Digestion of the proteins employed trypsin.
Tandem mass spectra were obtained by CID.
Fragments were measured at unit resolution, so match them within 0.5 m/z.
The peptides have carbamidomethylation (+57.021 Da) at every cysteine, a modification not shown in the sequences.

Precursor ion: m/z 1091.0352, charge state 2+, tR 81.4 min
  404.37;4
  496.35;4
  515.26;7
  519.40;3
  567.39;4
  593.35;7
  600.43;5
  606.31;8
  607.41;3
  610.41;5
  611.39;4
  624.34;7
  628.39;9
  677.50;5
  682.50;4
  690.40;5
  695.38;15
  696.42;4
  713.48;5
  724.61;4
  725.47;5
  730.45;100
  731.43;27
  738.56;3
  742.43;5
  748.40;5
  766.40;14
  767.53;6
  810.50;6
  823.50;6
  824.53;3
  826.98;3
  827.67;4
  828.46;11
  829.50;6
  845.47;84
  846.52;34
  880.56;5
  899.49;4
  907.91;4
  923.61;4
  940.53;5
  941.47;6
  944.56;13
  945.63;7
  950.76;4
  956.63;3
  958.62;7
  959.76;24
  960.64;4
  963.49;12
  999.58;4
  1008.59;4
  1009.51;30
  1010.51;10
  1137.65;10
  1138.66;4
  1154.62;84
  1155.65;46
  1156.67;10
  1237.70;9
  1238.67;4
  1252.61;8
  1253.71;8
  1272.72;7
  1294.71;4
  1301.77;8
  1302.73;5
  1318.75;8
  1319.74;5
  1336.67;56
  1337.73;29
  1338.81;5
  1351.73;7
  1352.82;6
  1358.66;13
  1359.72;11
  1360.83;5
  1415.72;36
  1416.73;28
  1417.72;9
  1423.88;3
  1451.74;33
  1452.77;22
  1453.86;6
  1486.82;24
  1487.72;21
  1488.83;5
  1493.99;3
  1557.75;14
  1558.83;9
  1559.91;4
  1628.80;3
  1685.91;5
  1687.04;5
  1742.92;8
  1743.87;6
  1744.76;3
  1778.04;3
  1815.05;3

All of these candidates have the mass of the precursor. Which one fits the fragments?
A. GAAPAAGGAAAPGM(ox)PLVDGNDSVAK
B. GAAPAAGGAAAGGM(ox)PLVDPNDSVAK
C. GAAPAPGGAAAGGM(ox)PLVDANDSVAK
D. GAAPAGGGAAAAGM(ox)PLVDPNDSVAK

B
b and y ions that find a matching peak: 16 for A, 25 for B, 7 for C and 16 for D.

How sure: firm, 99%
Marked peaks:
- 404.37: y4
- 496.35: b7
- 519.40: y5
- 606.31: b9-H2O
- 607.41: b9-H2O 13C
- 624.34: b9
- 677.50: b10-H2O
- 695.38: b10
- 696.42: b10 13C
- 730.45: y7
- 731.43: y7 13C
- 748.40: b11-H2O
- 766.40: b11
- 767.53: b11 13C
- 823.50: b12
- 824.53: b12 13C
- 828.46: y8-NH3
- 829.50: y8-NH3 13C
- 845.47: y8
- 846.52: y8 13C
- 880.56: b13
- 944.56: y9
- 945.63: y9 13C
- 1009.51: b14-H2O
- 1010.51: b14-H2O 13C
- 1137.65: y11-NH3
- 1138.66: y11-NH3 13C
- 1154.62: y11
- 1155.65: y11 13C
- 1237.70: b16
- 1238.67: b16 13C
- 1301.77: y12
- 1302.73: y12 13C
- 1318.75: b17-H2O
- 1319.74: b17-H2O 13C
- 1336.67: b17
- 1337.73: b17 13C
- 1358.66: y13
- 1359.72: y13 13C
- 1415.72: y14
- 1416.73: y14 13C
- 1451.74: b18
- 1452.77: b18 13C
- 1486.82: y15
- 1487.72: y15 13C
- 1557.75: y16
- 1558.83: y16 13C
- 1628.80: y17
- 1685.91: y18
- 1687.04: y18 13C
- 1742.92: y19
- 1743.87: y19 13C